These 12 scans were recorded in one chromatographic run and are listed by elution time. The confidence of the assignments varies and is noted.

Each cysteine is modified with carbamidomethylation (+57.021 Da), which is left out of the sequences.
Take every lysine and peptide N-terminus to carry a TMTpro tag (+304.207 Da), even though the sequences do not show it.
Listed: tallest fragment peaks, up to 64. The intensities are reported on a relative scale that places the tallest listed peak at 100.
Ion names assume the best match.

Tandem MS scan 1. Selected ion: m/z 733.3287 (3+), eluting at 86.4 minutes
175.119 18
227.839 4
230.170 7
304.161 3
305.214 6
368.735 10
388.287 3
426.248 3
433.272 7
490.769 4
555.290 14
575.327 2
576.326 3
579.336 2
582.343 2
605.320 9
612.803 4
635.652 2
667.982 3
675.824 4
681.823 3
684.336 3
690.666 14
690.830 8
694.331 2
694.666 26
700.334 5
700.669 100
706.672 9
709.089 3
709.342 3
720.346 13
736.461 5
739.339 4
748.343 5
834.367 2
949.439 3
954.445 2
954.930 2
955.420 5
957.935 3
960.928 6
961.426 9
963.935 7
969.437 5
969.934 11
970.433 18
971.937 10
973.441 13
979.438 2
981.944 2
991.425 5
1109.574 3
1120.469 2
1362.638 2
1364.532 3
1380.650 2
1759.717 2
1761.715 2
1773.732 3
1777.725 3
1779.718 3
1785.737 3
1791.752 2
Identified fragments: 175.12: y1, 304.16: y2, 736.46: y3, 368.74: y3²⁺, 426.25: y4²⁺, 490.77: y5²⁺, 1109.57: y6, 555.29: y6²⁺, 612.80: y7²⁺, 433.27: b1, 605.32: b3, 720.35: b4, 1380.65: y9-H3PO4, 690.83: y9-H3PO4²⁺, 748.34: y10-H3PO4²⁺, 834.37: y12-H3PO4²⁺, 991.43: b7-H3PO4, 1120.47: b8-H3PO4, 1364.53: b10-H3PO4, 700.67: precursor-H3PO4³⁺, 305.21: whole tag
Hits:
1. QGDDSS(+79.97)DEEDKER, 55%
2. QGDDS(+79.97)SDEEDKER, 40%
Source protein: Syntaxin-4 (STX4, Q12846)

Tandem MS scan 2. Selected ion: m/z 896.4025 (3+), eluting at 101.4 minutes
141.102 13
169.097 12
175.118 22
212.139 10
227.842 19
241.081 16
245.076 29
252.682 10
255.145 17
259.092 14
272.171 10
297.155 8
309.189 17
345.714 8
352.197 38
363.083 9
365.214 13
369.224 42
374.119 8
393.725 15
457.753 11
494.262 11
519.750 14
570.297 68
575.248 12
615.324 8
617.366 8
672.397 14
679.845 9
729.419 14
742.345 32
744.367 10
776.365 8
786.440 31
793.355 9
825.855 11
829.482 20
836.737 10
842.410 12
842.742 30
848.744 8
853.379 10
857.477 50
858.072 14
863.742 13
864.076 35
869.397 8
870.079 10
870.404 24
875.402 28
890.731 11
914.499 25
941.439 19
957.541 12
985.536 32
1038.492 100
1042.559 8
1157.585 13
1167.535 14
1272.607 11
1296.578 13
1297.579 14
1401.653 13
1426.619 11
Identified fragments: 175.12: y1, 272.17: y2, 369.22: y3, 570.30: y5, 742.35: y7, 870.40: y8, 941.44: y9, 1038.49: y10, 519.75: y10²⁺, 1167.54: y11, 1296.58: y12, 575.25: b7²⁺, 255.15: y2-NH3, 352.20: y3-NH3, 853.38: y8-NH3, 617.37: b3-H3PO4, 309.19: b3-H3PO4²⁺, 776.37: b11-H3PO4²⁺, 863.74: precursor-H3PO4³⁺, 890.73: precursor-NH3³⁺, 141.10: int(PA-CO), 169.10: int(PA), 241.08: int(EE-H2O), 259.09: int(EE), 297.16: int(PAQ), 864.08: precursor-H3PO4³⁺+i, 1297.58: y12+i
Hits:
1. RSS(+79.97)TM(+15.99)GELEEEPAQGDSNPPR, 70%
2. RS(+79.97)STM(+15.99)GELEEEPAQGDSNPPR, 25%
Source protein: Pecanex-like protein 3 (PCNX3, Q9H6A9)

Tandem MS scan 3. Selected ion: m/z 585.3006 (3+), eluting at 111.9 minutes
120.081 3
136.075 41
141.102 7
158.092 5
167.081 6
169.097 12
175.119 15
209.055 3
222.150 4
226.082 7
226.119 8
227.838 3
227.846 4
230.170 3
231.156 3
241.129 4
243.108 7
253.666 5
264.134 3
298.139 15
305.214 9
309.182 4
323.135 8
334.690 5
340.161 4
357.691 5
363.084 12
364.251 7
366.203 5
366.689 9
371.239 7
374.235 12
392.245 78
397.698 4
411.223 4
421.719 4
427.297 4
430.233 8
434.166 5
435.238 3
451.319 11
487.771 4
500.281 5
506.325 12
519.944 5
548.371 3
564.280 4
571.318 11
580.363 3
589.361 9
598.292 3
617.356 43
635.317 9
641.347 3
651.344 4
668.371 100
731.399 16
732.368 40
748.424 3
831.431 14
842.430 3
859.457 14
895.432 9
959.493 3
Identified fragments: 175.12: y1, 435.24: y3, 564.28: y4, 635.32: y5, 732.37: y6, 366.69: y6²⁺, 895.43: y7, 392.25: b1, 617.36: b3, 731.40: b4, 859.46: b5, 158.09: y1-NH3, 371.24: y3-CH4SO, 500.28: y4-CH4SO, 571.32: y5-CH4SO, 668.37: y6-CH4SO, 334.69: y6-CH4SO²⁺, 831.43: y7-CH4SO, 959.49: y8-CH4SO, 842.43: b5-NH3, 364.25: a1, 589.36: a3, 141.10: int(PA-CO), 169.10: int(PA), 226.12: int(PQ), 243.11: int(QN), 298.14: int(PAE), 340.16: int(PQN), 411.22: int(PAEL), 136.08: imm. Y, 305.21: whole tag
Hits:
1. SPQNQYPAELM(+15.99)R, 99%
Source protein: DNA replication licensing factor MCM7 (MCM7, P33993)

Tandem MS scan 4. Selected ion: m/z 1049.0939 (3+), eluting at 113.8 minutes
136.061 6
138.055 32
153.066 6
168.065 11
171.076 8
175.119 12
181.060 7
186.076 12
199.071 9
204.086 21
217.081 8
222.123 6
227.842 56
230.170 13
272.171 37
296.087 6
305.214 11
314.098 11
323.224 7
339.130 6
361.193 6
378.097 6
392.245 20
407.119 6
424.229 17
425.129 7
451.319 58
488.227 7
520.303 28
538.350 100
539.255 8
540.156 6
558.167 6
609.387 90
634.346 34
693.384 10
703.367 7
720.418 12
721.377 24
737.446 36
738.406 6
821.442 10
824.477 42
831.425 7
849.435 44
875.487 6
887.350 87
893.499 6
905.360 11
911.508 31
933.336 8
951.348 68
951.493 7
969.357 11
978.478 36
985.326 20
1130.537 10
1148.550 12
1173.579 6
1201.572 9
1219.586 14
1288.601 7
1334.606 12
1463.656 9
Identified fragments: 451.32: y1, 538.35: y2, 609.39: y3, 737.45: y4, 824.48: y5, 911.51: y6, 1173.58: y8, 1288.60: y9, 392.25: b1, 520.30: b2, 634.35: b3, 721.38: b4, 849.44: b5, 978.48: b6, 720.42: y4-NH3, 893.50: y6-H2O, 703.37: b4-H2O, 831.43: b5-H2O, 1148.55: b8-H3PO4, 1219.59: b9-H3PO4, 1334.61: b10-H3PO4, 1463.66: b11-H3PO4, 693.38: a4, 821.44: a5, 378.10: int(DDM(+15.99)), 305.21: whole tag
Hits:
1. SQNSQES(+79.97)TADES(+79.97)EDDM(+15.99)SSQASK, 60%
2. SQNSQEST(+79.97)ADES(+79.97)EDDM(+15.99)SSQASK, 35%
Source protein: Fanconi anemia group D2 protein (FANCD2, Q9BXW9)

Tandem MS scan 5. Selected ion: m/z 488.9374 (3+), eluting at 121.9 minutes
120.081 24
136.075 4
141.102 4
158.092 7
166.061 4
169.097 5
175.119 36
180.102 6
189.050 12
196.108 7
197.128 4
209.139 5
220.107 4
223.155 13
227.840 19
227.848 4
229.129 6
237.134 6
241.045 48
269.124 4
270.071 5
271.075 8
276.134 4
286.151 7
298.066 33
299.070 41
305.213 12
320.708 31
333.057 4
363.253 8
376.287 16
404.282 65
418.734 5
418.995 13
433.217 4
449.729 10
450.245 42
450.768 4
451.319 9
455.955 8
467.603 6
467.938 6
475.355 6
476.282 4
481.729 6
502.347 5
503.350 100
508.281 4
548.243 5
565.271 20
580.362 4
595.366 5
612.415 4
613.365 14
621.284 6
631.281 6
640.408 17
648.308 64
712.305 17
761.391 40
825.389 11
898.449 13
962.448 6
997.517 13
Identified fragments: 175.12: y1, 450.25: y3, 565.27: y4, 712.31: y5, 825.39: y6, 962.45: y7, 481.73: y7²⁺, 404.28: b1, 503.35: b2, 640.41: b3, 320.71: b3²⁺, 450.77: b5²⁺, 508.28: b6²⁺, 158.09: y1-NH3, 286.15: y2-NH3, 433.22: y3-NH3, 548.24: y4-NH3, 648.31: y5-CH4SO, 761.39: y6-CH4SO, 898.45: y7-CH4SO, 449.73: y7-CH4SO²⁺, 997.52: y8-CH4SO, 376.29: a1, 475.36: a2, 612.42: a3, 467.60: precursor-CH4SO³⁺, 209.14: int(VH-CO), 237.13: int(VH), 276.13: int(FQ), 120.08: imm. F, 305.21: whole tag, 467.94: precursor-CH4SO³⁺+i
Hits:
1. VVHIM(+15.99)DFQR, 99%
Source protein: Matrin-3 (MATR3, P43243)

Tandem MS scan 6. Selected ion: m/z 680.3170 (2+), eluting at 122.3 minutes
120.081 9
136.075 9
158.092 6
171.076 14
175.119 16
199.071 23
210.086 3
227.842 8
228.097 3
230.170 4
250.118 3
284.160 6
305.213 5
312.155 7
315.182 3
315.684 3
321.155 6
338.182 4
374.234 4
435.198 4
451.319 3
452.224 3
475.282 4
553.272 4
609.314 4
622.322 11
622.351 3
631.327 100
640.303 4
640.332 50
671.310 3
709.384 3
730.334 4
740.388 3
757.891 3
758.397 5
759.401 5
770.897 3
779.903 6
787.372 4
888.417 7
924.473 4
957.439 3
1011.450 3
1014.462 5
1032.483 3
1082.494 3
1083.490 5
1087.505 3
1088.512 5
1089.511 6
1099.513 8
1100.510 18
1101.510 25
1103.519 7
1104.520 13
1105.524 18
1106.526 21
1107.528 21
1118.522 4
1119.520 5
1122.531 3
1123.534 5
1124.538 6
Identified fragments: 175.12: y1, 338.18: y2, 452.22: y3, 553.27: y4, 640.30: y5, 787.37: y6, 888.42: y7, 158.09: y1-NH3, 321.16: y2-NH3, 435.20: y3-NH3, 475.28: b2-H3PO4, 622.35: b3-H3PO4, 709.38: b4-H3PO4, 924.47: b6-H3PO4, 631.33: precursor-H3PO4²⁺, 671.31: precursor-H2O²⁺, 120.08: imm. F, 136.08: imm. Y, 305.21: whole tag
Hits:
1. S(+79.97)TFSTNYR, 99%
Source protein: Keratin, type I cytoskeletal 18 (KRT18, P05783)

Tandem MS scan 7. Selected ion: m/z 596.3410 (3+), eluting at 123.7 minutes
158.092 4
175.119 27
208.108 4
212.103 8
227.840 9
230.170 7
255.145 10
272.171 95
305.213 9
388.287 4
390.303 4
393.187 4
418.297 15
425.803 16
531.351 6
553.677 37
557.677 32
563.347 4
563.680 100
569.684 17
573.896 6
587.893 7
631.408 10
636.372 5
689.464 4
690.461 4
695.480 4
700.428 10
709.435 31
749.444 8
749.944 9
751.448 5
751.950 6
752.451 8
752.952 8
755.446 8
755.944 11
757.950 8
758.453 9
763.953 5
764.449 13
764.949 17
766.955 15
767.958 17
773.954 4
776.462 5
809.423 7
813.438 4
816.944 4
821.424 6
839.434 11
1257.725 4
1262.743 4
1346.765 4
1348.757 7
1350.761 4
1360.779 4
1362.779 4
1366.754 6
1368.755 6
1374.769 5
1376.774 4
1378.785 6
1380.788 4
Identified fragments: 175.12: y1, 272.17: y2, 418.30: b1, 425.80: b2²⁺, 531.35: b4²⁺, 587.89: b5²⁺, 631.41: b6²⁺, 158.09: y1-NH3, 255.15: y2-NH3, 839.43: y8-H3PO4, 636.37: y9-H3PO4²⁺, 709.44: b8-H3PO4²⁺, 390.30: a1, 563.68: precursor-H3PO4³⁺, 212.10: int(PN), 305.21: whole tag
Hits:
1. IKPNLSSS(+79.97)PR, 95%
Source protein: Isoform 3 of Ligand-dependent corepressor (LCOR, Q96JN0-3)

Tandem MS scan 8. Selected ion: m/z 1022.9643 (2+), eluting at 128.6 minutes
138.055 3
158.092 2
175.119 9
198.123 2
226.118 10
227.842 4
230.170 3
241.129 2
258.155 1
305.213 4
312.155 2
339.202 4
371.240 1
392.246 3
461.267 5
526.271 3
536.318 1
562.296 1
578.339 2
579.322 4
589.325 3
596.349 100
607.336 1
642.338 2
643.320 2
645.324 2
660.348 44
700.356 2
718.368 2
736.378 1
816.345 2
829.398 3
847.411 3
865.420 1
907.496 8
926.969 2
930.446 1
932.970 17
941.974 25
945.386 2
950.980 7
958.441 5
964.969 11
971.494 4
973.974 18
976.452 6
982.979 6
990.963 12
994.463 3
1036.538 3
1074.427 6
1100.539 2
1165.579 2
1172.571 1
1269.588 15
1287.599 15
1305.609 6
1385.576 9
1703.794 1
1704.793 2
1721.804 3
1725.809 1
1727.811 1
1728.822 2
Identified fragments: 175.12: y1, 660.35: y5, 971.49: y8, 1100.54: y9, 392.25: b1, 816.35: b4, 945.39: b5, 1074.43: b6, 1385.58: b9, 158.09: y1-NH3, 258.16: y2-CH4SO, 371.24: y3-CH4SO, 596.35: y5-CH4SO, 643.32: y5-NH3, 907.50: y8-CH4SO, 1036.54: y9-CH4SO, 1165.58: y10-CH4SO, 461.27: b2-H3PO4, 589.33: b3-H3PO4, 718.37: b4-H3PO4, 847.41: b5-H3PO4, 976.45: b6-H3PO4, 1172.57: b8-H3PO4, 1287.60: b9-H3PO4, 973.97: precursor-H3PO4²⁺, 990.96: precursor-CH4SO²⁺, 312.16: int(PVD), 339.20: int(PQL), 305.21: whole tag
Hits:
1. SS(+79.97)QEEEPVDPQLM(+15.99)R, 95%
Source protein: Pre-B-cell leukemia transcription factor 2 (PBX2, P40425)

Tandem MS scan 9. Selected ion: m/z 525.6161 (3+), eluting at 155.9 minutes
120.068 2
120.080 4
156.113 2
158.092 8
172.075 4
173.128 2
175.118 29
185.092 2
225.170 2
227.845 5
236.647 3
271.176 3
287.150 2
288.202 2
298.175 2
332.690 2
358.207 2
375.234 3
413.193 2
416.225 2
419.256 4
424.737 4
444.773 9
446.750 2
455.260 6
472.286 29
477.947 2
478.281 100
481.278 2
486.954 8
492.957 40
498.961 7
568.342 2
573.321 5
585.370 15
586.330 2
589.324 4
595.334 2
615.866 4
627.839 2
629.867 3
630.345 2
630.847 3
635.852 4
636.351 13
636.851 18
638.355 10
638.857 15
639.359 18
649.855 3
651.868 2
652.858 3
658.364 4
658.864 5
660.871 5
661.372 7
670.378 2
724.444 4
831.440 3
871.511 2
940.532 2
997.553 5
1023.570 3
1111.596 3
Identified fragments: 175.12: y1, 288.20: y2, 375.23: y3, 472.29: y4, 236.65: y4²⁺, 585.37: y5, 444.77: y7²⁺, 419.26: b1, 158.09: y1-NH3, 271.18: y2-NH3, 358.21: y3-NH3, 455.26: y4-NH3, 568.34: y5-NH3, 724.44: y6-NH3, 871.51: y7-NH3, 589.32: b3-H3PO4, 446.75: b5-H3PO4²⁺, 595.33: b8-H3PO4²⁺, 492.96: precursor-H3PO4³⁺, 298.18: int(LPS), 120.08: imm. F
Hits:
1. NTS(+79.97)FRLPSLR, 65%
2. NT(+79.97)SFRLPSLR, 35%
Source protein: Ras GTPase-activating protein nGAP (RASAL2, Q9UJF2)

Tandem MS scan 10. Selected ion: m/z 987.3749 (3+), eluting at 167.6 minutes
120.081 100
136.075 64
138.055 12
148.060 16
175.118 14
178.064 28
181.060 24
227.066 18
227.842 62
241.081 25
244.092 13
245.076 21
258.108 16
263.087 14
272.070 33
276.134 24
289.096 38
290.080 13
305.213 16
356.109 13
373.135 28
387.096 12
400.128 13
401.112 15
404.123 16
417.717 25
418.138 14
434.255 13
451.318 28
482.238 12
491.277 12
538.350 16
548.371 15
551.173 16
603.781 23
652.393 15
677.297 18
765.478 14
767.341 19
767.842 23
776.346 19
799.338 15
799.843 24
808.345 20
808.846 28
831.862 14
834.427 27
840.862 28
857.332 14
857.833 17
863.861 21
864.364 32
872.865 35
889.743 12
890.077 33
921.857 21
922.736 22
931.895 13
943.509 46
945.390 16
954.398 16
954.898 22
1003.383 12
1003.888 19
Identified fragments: 148.06: y1, 263.09: y2, 551.17: y4, 434.26: b1, 834.43: b4, 417.72: b4²⁺, 482.24: b5²⁺, 857.33: b11²⁺, 921.86: b12²⁺, 1003.38: b13²⁺, 245.08: y2-H2O, 373.14: y3-H2O, 603.78: b8-H3PO4²⁺, 677.30: b9-H3PO4²⁺, 808.35: b11-H3PO4²⁺, 872.87: b12-H3PO4²⁺, 954.40: b13-H3PO4²⁺, 400.13: int(QEC-H2O), 404.12: int(CQD), 418.14: int(QEC), 120.08: imm. F, 136.08: imm. Y, 305.21: whole tag, 808.85: b11-H3PO4²⁺+i, 857.83: b11²⁺+i, 954.90: b13-H3PO4²⁺+i, 1003.89: b13²⁺+i
Hits:
1. EREDESSS(+79.97)M(+15.99)FDEYFQECQDE, 40%
2. EREDESS(+79.97)SM(+15.99)FDEYFQECQDE, 35%
3. EREDES(+79.97)SSM(+15.99)FDEYFQECQDE, 25%
Source protein: GPN-loop GTPase 3 (GPN3, Q9UHW5)

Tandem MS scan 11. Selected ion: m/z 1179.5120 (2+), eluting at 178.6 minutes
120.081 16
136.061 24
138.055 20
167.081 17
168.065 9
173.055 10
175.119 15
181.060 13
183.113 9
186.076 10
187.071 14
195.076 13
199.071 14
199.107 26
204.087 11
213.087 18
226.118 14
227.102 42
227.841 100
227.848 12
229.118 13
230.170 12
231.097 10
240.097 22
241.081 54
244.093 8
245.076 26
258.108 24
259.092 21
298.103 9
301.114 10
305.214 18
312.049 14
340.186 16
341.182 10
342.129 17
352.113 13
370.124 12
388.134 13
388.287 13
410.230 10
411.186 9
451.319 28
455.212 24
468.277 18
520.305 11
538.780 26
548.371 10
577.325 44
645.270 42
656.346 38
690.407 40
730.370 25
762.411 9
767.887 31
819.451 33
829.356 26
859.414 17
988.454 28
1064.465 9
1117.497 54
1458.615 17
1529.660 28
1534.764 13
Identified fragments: 645.27: y6, 829.36: y8, 468.28: b1, 730.37: b3, 859.41: b4, 988.45: b5, 1117.50: b6, 1458.62: b9, 1529.66: b10, 173.06: y2-H2O, 340.19: int(PEL), 342.13: int(PED), 370.12: int(EEE-H2O), 388.13: int(EEE), 411.19: int(PSPE), 455.21: int(PELD), 120.08: imm. F, 305.21: whole tag
Hits:
1. YFDEEEPEDAPSPELDGD, 90%
Source protein: Coiled-coil domain-containing protein 97 (CCDC97, Q96F63)

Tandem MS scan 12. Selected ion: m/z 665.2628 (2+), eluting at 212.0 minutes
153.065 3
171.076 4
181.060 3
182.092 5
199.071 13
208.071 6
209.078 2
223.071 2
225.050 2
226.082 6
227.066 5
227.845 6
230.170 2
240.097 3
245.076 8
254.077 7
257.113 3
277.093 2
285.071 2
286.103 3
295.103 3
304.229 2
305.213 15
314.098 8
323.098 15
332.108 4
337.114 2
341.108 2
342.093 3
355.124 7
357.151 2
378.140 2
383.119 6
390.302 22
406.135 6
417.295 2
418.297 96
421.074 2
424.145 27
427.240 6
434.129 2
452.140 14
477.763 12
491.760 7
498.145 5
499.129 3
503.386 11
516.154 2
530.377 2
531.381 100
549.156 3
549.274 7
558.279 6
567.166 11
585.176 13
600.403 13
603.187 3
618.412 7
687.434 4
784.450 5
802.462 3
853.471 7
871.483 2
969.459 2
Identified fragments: 418.30: b1, 531.38: b2, 618.41: b3, 245.08: y2-H2O, 332.11: y3-H3PO4, 600.40: b3-H2O, 687.43: b4-H3PO4, 802.46: b5-H3PO4, 969.46: b6-H3PO4, 390.30: a1, 503.39: a2, 305.21: whole tag
Hits:
1. LISS(+79.97)DS(+79.97)ED, 85%
2. LIS(+79.97)SDS(+79.97)ED, 15%
Source protein: Telomeric repeat-binding factor 1 (TERF1, P54274)

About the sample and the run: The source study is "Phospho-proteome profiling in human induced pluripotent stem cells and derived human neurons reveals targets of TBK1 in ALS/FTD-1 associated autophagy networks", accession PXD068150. The material is from Homo sapiens. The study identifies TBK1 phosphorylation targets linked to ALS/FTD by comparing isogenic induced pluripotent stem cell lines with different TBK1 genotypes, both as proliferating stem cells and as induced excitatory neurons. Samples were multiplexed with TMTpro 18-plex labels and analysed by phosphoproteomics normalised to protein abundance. Recorded for this sample: method: TMTpro 18-plex, Orbitrap HCD MS2. Protease: trypsin. Note that fragmentation was by HCD.